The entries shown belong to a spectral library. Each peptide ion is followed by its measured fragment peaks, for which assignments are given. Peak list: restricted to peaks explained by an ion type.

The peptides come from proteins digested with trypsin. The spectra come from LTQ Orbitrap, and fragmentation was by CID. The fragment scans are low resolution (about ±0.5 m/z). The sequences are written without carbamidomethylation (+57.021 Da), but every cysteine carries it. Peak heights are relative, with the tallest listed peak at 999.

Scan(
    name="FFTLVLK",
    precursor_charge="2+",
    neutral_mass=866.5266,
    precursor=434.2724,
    data=[(260.30, 30, "y2"), (267.24, 291, "a2"), (295.16, 168, "b2"), (396.23, 23, "b3"), (425.52, 999, "parent-H2O++"), (472.27, 48, "y4"), (573.49, 718, "y5"), (574.52, 140, "y5 isotope"), (720.45, 73, "y6")]
)
Est. probability: 0.95

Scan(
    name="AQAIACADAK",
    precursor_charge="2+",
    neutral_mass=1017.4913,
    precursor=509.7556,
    data=[(183.12, 80, "b2-NH3"), (200.11, 205, "b2"), (218.26, 31, "y2"), (271.21, 228, "b3"), (333.22, 36, "y3"), (356.29, 74, "a4"), (367.32, 22, "b4-NH3"), (384.39, 112, "b4"), (404.44, 21, "y4"), (455.37, 45, "b5"), (474.59, 21, "y9++"), (500.70, 139, "parent-H2O++"), (564.35, 163, "y5"), (635.33, 632, "y6"), (636.40, 22, "y6 isotope"), (686.49, 22, "b7"), (748.35, 415, "y7"), (801.42, 86, "b8"), (819.39, 999, "y8"), (820.52, 58, "y8 isotope")]
)
Est. probability: 0.99